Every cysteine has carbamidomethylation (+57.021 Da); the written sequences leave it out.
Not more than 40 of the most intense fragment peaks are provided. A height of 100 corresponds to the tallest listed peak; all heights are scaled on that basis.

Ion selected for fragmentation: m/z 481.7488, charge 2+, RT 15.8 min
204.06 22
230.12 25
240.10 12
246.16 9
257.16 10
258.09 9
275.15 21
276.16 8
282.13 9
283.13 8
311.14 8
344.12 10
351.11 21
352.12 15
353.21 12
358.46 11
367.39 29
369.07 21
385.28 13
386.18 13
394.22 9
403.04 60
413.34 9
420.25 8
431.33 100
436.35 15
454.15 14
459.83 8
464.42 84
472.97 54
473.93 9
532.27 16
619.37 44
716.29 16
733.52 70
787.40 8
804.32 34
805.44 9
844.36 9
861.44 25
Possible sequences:
1) TGANSEQKK: 99%
Mods: none; Precursor error: +0.2 ppm; Matched intensity: 64%; Bonds covered: 6 of 8; Protein match: 5-methyltetrahydropteroyltriglutamate--homocysteine methyltransferase (metE, P80877); Precursor neutral mass: 961.483 Da
Marked peaks:
204.06 22 ?
230.12 25 b3
240.10 12 ?
246.16 9 ?
257.16 10 y2-H2O
258.09 9 ?
275.15 21 y2
276.16 8 ?
282.13 9 ?
283.13 8 ?
311.14 8 ?
344.12 10 b4
351.11 21 ?
352.12 15 ?
353.21 12 ?
358.46 11 ?
367.39 29 y6(2+)
369.07 21 ?
385.28 13 y3-H2O
386.18 13 y3-NH3
394.22 9 ?
403.04 60 y3 or y7(2+)
413.34 9 ?
420.25 8 ?
431.33 100 b5 or y8(2+)
436.35 15 ?
454.15 14 ?
459.83 8 ?
464.42 84 ?
472.97 54 p-H2O(2+)
473.93 9 ?
532.27 16 y4
619.37 44 y5
716.29 16 y6-NH3
733.52 70 y6
787.40 8 y7-NH3
804.32 34 y7
805.44 9 y7 iso1
844.36 9 y8-NH3
861.44 25 y8

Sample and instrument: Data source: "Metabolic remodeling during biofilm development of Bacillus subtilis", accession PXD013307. Sample origin: Bacillus subtilis subsp. subtilis NCIB 3610 = ATCC 6051 = DSM 10. Sample details: strain: NCIB 3610; material: pellicle biofilm cells; time: 32 h. Proteins were cut into peptides with trypsin. MS2 fragmentation method: HCD. Fragment masses are of low resolution, good to about 0.5 m/z.